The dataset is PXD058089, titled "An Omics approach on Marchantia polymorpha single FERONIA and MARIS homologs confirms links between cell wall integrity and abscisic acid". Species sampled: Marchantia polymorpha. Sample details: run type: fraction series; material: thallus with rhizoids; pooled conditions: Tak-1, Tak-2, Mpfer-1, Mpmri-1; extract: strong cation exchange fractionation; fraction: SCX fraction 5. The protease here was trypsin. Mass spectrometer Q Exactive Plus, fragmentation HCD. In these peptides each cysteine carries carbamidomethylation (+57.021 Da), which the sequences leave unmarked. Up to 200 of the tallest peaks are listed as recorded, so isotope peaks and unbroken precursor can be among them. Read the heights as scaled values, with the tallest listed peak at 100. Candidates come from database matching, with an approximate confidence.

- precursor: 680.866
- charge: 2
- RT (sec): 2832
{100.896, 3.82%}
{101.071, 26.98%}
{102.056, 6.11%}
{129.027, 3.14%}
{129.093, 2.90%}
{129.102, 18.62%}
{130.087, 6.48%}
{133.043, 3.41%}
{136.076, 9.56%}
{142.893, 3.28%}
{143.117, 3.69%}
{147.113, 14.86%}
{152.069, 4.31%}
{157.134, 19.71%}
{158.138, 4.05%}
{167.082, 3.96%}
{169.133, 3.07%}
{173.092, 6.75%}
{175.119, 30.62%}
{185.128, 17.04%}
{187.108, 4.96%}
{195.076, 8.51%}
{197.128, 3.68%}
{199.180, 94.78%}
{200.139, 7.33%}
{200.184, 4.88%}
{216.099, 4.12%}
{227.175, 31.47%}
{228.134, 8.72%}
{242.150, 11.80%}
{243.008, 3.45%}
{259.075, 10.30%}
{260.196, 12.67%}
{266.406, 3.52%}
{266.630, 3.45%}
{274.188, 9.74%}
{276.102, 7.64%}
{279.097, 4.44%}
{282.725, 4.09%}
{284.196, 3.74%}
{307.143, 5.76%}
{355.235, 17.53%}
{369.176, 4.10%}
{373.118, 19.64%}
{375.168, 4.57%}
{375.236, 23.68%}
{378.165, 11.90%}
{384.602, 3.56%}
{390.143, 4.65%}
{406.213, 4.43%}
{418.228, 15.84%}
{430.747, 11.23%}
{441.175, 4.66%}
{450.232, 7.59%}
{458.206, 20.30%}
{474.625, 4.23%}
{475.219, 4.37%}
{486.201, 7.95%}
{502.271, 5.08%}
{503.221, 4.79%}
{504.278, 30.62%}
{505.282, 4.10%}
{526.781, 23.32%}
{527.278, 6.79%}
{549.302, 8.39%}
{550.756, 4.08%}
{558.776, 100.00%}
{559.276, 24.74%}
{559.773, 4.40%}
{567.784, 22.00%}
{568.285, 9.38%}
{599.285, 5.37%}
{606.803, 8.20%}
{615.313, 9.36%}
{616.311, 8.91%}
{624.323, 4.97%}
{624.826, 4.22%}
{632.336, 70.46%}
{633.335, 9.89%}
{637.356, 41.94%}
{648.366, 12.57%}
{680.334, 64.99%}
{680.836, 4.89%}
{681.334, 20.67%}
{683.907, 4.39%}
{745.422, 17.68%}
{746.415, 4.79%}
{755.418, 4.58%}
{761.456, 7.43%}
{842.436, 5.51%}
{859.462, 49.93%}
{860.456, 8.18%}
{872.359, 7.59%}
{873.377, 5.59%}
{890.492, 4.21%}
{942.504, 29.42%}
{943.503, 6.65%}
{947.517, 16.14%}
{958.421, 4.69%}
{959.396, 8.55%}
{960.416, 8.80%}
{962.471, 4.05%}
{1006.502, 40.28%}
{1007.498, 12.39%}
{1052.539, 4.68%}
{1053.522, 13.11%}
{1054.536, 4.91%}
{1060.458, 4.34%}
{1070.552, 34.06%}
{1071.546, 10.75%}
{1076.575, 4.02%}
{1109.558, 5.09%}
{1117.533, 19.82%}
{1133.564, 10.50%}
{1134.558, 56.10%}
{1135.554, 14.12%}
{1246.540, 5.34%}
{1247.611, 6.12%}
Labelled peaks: 175.119 is y1 +R, 274.188 is y2 +V, 375.236 is y3 +T, 504.278 is y4 +E, 632.336 is y5 +Q, 745.422 is y6 +I, 859.462 is y7 +N, 1006.502 is y8 +M[+15.9949], 1134.558 is y9 +Q, 567.784 is y9^2+, 624.323 is y10^2+ +I, 227.175 is b2 +II, 355.235 is b3 +Q, 502.271 is b4 +M[+15.9949], 615.313 is y5-NH3, 842.436 is y7-NH3, 942.504 is y8-CH4SO, 1117.533 is y9-NH3, 558.776 is y9-H2O^2+, 599.285 is b5-NH3, 199.180 is a2, 200.139 is internal NI-CO, 228.134 is internal NI, 242.150 is internal IQ, 276.102 is internal QM[+15.9949], 375.168 is internal M[+15.9949]NI, 390.143 is internal QM[+15.9949]N, 101.071 is immonium Q, 102.056 is immonium E, 200.184 is a2 isotope, 505.282 is y4 isotope, 559.276 is y9-H2O^2+ isotope, 559.773 is y9-H2O^2+ 2nd isotope, 568.285 is y9^2+ isotope, 624.826 is y10^2+ isotope, 633.335 is y5 isotope, 943.503 is y8-CH4SO isotope, 1007.498 is y8 isotope, 1135.554 is y9 isotope
Proposed peptide: IIQM[+15.9949]NIQETVR, 0.99
Modifications: oxidation on M4; Molecular formula: C57H101N17O19S; Bond coverage: 10 of 10; Protein match: mitogen-activated protein kinase kinase (AXG93_3384s1920, A0A176WF22); Residues: 145-155; Residues whose order the peaks leave open: none